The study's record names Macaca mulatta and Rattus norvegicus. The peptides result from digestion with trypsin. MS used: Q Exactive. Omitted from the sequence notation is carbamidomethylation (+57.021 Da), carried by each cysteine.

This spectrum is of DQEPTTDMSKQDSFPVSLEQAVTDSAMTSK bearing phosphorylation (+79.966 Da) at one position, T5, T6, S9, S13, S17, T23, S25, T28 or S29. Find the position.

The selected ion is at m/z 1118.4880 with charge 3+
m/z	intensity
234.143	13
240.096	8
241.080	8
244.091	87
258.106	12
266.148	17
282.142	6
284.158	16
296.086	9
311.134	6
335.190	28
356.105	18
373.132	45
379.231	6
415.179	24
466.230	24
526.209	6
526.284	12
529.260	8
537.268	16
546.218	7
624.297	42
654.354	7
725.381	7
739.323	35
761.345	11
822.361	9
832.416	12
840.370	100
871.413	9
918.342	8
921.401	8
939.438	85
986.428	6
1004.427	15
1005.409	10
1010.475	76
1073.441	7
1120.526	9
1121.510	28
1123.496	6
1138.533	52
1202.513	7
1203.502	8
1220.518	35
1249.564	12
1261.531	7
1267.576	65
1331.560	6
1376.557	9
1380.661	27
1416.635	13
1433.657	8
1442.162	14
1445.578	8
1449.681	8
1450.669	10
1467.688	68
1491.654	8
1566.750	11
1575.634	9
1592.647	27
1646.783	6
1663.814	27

Compatible with b11 at 1261.531 and b12 at 1376.557: S13. Not compatible: S9. The ion evidence from y14 at 1467.688, y15 at 1566.750 and y16 at 1663.814 matches a modified S13 and not a modification on S17. The evidence from b8 at 918.342, b11 at 1261.531 and b12 at 1376.557 fits S13 and not T6. So it is S13: DQEPTTDMSKQDS(ph)FPVSLEQAVTDSAMTSK.

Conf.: probable
Not ruled out: DQEPTTDMS(ph)KQDSFPVSLEQAVTDSAMTSK (outside chance)
Interpreted peaks, assuming the first:
* 840.370 = y8
* 244.091 = b2
* 939.438 = y9
* 1010.475 = y10
* 1467.688 = y14
* 1267.576 = y12
* 1138.533 = y11
* 373.132 = b3
* 624.297 = y6
* 739.323 = y7
* 335.190 = y3
* 1121.510 = y11-NH3
* 1380.661 = y13
* 1592.647 = b14-H3PO4
* 1663.814 = y16
* 466.230 = y4
* 415.179 = PTTD internal
* 356.105 = b3-NH3
* 266.148 = PVS-H2O internal
* 284.158 = PVS internal
* 537.268 = y5
* 1442.162 = y27-H3PO4^2
* 234.143 = y2
* 258.106 = QE internal
* 526.284 = PVSLE internal
* 1249.564 = y12-H2O
* 1566.750 = y15
* 1450.669 = y14-NH3
* 822.361 = y8-H2O
* 1376.557 = b12
* 1120.526 = y11-H2O
* 918.342 = b8
* 1449.681 = y14-H2O
* 240.096 = QE-H2O internal
* 1445.578 = b13-H3PO4
* 1261.531 = b11
* 546.218 = PTTDM internal
* 1123.496 = b20-H3PO4^2
* 1646.783 = y16-NH3